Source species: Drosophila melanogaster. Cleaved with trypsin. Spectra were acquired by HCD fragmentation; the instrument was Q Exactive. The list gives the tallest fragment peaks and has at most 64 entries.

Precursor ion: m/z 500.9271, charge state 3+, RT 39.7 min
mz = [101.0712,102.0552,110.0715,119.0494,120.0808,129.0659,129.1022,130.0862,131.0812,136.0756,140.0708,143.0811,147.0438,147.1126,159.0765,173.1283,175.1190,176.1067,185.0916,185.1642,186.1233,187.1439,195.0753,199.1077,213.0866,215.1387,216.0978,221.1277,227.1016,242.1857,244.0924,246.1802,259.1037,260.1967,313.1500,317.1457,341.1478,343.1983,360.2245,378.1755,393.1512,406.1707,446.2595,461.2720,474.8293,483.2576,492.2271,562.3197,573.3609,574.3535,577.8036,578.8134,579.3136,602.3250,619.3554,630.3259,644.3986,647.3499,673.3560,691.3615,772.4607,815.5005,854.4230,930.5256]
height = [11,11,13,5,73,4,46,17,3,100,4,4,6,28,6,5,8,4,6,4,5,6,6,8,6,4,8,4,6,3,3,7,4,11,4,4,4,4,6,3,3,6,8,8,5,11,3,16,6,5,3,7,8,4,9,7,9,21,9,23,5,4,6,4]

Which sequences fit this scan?
KIGSNFYETTNVK
Probability correct: 99%

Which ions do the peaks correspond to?
imm E at 102.0552 | imm F at 120.0808 | y1-H2O+ at 129.1022 | y1-NH3+ at 130.0862 | imm Y at 136.0756 | y1+ at 147.1126 | int TN at 216.0978 | b2+ at 242.1857 | y2+ at 246.1802 | int GSN at 259.1037 | int TTN at 317.1457 | y3-NH3+ at 343.1983 | y3+ at 360.2245 | int GSNF at 406.1707 | y4+ at 461.2720 | b5-NH3+ at 483.2576 | y5+ at 562.3197 | a6+ at 619.3554 | b6-NH3+ at 630.3259 | b6+ at 647.3499 | y6-H2O+ at 673.3560 | y6+ at 691.3615 | y7+ at 854.4230

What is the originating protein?
Nucleolar GTP-binding protein 2 (Ns2, Q7JXU4), residues 652 to 664.

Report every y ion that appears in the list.
y1, y2, y3, y4, y5, y6 and y7.

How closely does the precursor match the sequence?
From the calculated m/z, 500.9279, an error of -1.7 ppm follows.

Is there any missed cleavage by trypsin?
Yes: after K1 (1 in all).